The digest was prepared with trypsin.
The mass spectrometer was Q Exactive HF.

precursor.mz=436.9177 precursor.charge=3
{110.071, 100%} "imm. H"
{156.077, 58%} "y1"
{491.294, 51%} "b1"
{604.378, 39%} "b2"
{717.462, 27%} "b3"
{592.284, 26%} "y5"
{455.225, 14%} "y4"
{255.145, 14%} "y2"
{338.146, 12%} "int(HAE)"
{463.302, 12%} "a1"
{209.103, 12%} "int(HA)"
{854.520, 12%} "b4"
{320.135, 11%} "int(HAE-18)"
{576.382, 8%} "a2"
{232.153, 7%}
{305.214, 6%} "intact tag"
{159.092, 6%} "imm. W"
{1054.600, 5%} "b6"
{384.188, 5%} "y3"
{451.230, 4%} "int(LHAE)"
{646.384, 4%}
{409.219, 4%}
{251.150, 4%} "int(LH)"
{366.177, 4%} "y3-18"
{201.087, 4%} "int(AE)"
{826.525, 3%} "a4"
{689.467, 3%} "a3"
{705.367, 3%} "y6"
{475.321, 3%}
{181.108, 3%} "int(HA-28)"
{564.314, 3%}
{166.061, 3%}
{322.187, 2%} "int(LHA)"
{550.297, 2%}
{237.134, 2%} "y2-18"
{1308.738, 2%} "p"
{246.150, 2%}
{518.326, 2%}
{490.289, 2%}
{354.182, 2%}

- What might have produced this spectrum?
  {"(+304.21)-WLLHAEVH": "high, 99%"}

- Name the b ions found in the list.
  b1, b2, b3, b4 and b6.

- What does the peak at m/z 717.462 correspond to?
  m/z: 717.462 | Ion: b3 | Description: the first 3 residues (WLL), charge 1+